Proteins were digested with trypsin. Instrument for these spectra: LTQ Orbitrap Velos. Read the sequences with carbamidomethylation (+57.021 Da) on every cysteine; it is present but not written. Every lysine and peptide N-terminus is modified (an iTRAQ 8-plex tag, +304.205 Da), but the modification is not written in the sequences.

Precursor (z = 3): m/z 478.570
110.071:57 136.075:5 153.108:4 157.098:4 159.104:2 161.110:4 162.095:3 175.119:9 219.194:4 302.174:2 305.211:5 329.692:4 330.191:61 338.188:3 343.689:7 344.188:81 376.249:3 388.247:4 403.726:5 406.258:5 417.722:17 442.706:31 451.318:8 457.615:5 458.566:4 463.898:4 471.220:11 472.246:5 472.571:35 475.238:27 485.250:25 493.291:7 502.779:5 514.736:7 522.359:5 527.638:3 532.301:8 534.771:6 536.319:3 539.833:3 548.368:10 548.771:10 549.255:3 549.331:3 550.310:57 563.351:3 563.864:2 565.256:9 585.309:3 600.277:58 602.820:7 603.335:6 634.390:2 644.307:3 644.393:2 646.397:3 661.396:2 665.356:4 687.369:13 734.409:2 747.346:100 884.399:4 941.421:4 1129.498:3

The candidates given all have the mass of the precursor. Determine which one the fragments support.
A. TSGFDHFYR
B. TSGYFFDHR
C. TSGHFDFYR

C, namely TSGHFDFYR.

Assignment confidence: highly likely
Marked peaks: 110.071 (imm H); 136.075 (imm Y); 175.119 (y1); 305.211 (cleaved tag); 338.188 (y2); 344.188 (b4^2); 406.258 (b1); 417.722 (b5^2); 442.706 (y6^2); 471.220 (y7^2); 472.571 (precursor-18^3); 475.238 (b6^2); 485.250 (y3); 493.291 (b2); 514.736 (y8^2); 532.301 (b3-18); 548.771 (b7^2); 550.310 (b3); 600.277 (y4); 687.369 (b4); 747.346 (y5); 884.399 (y6); 941.421 (y7)